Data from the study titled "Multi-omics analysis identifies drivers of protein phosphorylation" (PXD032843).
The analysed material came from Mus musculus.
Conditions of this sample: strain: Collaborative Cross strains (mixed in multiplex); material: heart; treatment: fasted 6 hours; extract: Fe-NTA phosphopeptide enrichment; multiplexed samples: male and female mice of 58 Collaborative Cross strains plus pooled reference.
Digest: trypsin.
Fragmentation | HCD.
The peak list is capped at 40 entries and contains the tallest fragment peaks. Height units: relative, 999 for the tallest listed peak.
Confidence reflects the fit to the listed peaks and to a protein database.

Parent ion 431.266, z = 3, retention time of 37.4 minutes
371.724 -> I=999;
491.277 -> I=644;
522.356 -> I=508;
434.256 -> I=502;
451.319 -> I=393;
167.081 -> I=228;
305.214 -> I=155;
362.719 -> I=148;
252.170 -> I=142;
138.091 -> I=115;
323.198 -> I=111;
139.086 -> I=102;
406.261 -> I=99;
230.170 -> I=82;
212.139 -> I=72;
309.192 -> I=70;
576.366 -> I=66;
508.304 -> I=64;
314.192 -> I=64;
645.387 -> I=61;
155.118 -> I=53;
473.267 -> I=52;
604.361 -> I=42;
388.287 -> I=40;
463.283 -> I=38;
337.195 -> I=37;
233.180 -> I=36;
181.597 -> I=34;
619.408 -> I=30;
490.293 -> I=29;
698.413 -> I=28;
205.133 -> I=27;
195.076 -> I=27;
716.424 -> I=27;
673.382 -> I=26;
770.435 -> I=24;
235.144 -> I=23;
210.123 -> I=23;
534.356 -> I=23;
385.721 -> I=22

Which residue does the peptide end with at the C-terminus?
K = lysine.

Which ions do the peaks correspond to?
451.319 (y(1) +K(tmtpro)), 522.356 (y(2) +A), 619.408 (y(3) +P), 673.382 (b(4)), 770.435 (b(5) +P), 645.387 (a(4)), 305.214 (intact tag)

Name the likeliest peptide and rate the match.
(tmtpro)-AEAPPAK(tmtpro) - 0.90

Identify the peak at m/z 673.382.
Ion b(4) is the peak at m/z 673.382: the first 4 residues (AEAP), charge 1+.

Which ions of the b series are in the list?
b4 and b5.